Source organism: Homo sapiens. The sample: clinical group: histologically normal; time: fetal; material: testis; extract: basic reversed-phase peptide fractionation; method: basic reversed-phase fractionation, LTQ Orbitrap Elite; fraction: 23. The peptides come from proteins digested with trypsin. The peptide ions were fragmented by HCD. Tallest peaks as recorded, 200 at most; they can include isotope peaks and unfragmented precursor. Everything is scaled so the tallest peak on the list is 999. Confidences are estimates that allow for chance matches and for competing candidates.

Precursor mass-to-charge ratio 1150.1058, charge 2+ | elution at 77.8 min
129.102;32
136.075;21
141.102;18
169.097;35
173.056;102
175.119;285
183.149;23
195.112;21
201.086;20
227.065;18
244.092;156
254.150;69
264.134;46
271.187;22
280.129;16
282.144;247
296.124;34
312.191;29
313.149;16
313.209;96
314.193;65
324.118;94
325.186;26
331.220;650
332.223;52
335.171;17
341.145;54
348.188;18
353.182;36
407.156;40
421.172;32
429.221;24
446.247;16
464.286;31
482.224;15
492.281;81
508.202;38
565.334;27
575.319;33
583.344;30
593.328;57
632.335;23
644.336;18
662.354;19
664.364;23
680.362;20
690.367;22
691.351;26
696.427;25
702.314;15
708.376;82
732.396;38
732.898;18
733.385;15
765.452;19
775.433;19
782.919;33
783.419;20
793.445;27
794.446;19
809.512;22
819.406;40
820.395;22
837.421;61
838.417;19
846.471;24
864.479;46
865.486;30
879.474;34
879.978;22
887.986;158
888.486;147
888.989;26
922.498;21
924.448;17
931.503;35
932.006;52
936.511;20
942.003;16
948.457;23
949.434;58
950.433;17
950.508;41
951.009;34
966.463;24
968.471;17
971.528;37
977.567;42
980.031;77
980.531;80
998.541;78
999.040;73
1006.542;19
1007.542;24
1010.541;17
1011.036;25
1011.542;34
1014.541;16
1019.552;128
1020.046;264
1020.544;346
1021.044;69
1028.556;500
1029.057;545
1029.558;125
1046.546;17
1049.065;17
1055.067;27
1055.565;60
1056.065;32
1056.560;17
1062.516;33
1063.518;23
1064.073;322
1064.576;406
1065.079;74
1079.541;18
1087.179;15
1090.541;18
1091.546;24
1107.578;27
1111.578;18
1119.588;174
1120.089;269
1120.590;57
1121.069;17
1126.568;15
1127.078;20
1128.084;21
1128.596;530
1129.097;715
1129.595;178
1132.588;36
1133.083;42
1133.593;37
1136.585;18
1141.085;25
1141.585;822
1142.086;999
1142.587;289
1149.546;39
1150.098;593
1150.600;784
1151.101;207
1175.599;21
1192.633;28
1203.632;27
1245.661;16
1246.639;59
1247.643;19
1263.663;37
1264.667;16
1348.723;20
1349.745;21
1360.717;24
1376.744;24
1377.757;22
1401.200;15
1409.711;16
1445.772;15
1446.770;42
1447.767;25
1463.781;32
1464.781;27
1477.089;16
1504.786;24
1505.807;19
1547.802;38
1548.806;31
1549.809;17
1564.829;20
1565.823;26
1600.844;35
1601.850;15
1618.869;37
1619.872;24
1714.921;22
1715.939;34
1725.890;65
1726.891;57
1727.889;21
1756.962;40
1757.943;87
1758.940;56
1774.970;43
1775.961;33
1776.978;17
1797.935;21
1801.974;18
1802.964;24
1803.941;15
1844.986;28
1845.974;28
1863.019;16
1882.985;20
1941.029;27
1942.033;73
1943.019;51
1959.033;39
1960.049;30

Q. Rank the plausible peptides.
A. (+43.01)-EAPPSPLTSLALLEEYVDRR
Certainty: firm
Could also be: none close

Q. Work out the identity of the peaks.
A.
m/z 136.075: Y immonium
m/z 141.102: int. AP-CO
m/z 169.097: int. AP
m/z 173.056: b(1)
m/z 175.119: y(1)
m/z 195.112: int. PP
m/z 244.092: b(2)
m/z 264.134: int. PPS-H2O
m/z 282.144: int. PPS
m/z 312.191: int. PLT
m/z 313.149: a(3)
m/z 313.209: y(2)-H2O
m/z 314.193: y(2)-NH3
m/z 331.220: y(2)
m/z 332.223: y(2) iso1
m/z 341.145: b(3)
m/z 353.182: int. APPS
m/z 429.221: y(3)-NH3
m/z 446.247: y(3)
m/z 492.281: int. PPSPL
m/z 583.344: int. PLTSLA
m/z 593.328: int. PPSPLT
m/z 632.335: y(10)^2
m/z 680.362: y(11)-NH3^2
m/z 690.367: y(5)-H2O
m/z 691.351: y(5)-NH3
m/z 708.376: y(5)
m/z 732.396: y(12)^2
m/z 732.898: y(12)^2 iso1
m/z 782.919: y(13)^2
m/z 783.419: y(13)^2 iso1
m/z 819.406: y(6)-H2O
m/z 820.395: y(6)-NH3
m/z 837.421: y(6)
m/z 838.417: y(6) iso1
m/z 879.474: y(15)-NH3^2
m/z 879.978: y(15)-NH3^2 iso1
m/z 887.986: y(15)^2
m/z 888.486: y(15)^2 iso1
m/z 888.989: y(15)^2 iso2
m/z 922.498: y(16)-H2O^2
m/z 931.503: y(16)^2
m/z 932.006: y(16)^2 iso1
m/z 948.457: y(7)-H2O
m/z 949.434: y(7)-NH3
m/z 950.433: y(7)-NH3 iso1
m/z 966.463: y(7)
m/z 980.031: y(17)^2
m/z 980.531: y(17)^2 iso1
m/z 1019.552: y(18)-H2O^2
m/z 1020.046: y(18)-NH3^2
m/z 1020.544: y(18)-NH3^2 iso1
m/z 1021.044: y(18)-NH3^2 iso2
m/z 1028.556: y(18)^2
m/z 1029.057: y(18)^2 iso1
m/z 1029.558: y(18)^2 iso2
m/z 1055.067: y(19)-H2O^2
m/z 1055.565: y(19)-NH3^2
m/z 1056.065: y(19)-NH3^2 iso1
m/z 1056.560: y(19)-NH3^2 iso2
m/z 1062.516: y(8)-NH3
m/z 1063.518: y(8)-NH3 iso1
m/z 1064.073: y(19)^2
m/z 1064.576: y(19)^2 iso1
m/z 1065.079: y(19)^2 iso2
m/z 1079.541: y(8)
m/z 1141.085: precursor-H2O^2
m/z 1141.585: precursor-NH3^2
m/z 1142.086: precursor-NH3^2 iso1
m/z 1142.587: precursor-NH3^2 iso2
m/z 1150.098: precursor^2
m/z 1150.600: precursor^2 iso1
m/z 1151.101: precursor^2 iso2
m/z 1175.599: y(9)-NH3
m/z 1192.633: y(9)
m/z 1245.661: y(10)-H2O
m/z 1246.639: y(10)-NH3
m/z 1247.643: y(10)-NH3 iso1
m/z 1263.663: y(10)
m/z 1264.667: y(10) iso1
m/z 1376.744: y(11)
m/z 1377.757: y(11) iso1
m/z 1445.772: y(12)-H2O
m/z 1463.781: y(12)
m/z 1464.781: y(12) iso1
m/z 1547.802: y(13)-NH3
m/z 1548.806: y(13)-NH3 iso1
m/z 1549.809: y(13)-NH3 iso2
m/z 1564.829: y(13)
m/z 1565.823: y(13) iso1
m/z 1756.962: y(15)-H2O
m/z 1757.943: y(15)-NH3
m/z 1758.940: y(15)-NH3 iso1
m/z 1774.970: y(15)
m/z 1775.961: y(15) iso1
m/z 1776.978: y(15) iso2
m/z 1844.986: y(16)-NH3
m/z 1941.029: y(17)-H2O
m/z 1942.033: y(17)-NH3

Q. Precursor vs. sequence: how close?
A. Calc. m/z 1150.1001, error +5.0 ppm.

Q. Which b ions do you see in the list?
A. b1, b2 and b3.

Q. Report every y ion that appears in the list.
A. y1, y2, y3, y5, y6, y7, y8, y9, y10, y11, y12, y13, y15, y16, y17, y18 and y19.